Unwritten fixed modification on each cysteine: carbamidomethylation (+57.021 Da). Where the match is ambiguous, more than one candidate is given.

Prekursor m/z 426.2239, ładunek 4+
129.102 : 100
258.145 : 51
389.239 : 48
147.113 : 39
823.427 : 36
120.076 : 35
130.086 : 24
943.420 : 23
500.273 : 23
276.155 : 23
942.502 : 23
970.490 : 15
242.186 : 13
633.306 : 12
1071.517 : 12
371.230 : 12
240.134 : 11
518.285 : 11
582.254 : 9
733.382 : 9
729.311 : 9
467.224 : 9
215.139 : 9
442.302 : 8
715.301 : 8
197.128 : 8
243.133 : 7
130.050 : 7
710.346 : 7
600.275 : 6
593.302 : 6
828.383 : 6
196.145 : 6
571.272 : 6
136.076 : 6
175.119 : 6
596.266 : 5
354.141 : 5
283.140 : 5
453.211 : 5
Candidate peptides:
- LKEVTDHFVN[Deamidated]ELEK, almost certain, 99%
Molecular formula: C76H120N18O26
Monoisotopic mass: 1700.8621 Da
Precursor mass error: +2.6 ppm
Bond coverage: 9 of 13
Protein: Phosphotransferase (SMACR_05818, A0A8S8ZJH6)
Protein positions: 71-84
Taxon: Sordaria macrospora
Neutral mass: 1700.866 Da
Order taken from the database: L1-K2, V4-H7
Identified fragments:
147.113	y1+
276.155	y2+
389.239	y3+
518.285	y4+
633.306	y5+
242.186	b2+
371.230	b3+
823.427	b7+
970.490	b8+
129.102	y1-H2O+
130.086	y1-NH3+
258.145	y2-H2O+
500.273	y4-H2O+
942.502	a8+
215.139	internal EL-CO
243.133	internal EL
354.141	internal TDH
453.211	internal VTDH

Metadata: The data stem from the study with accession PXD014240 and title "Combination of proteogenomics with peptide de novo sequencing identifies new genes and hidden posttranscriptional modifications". The material is from Sordaria macrospora. Sample conditions: strain: R19027 (wild type); genotype: wild type; genome: PRJNA391581; material: mycelium; time: 7 days; medium: BMM liquid medium; method: trypsin digestion, pH 8. Protease used: trypsin.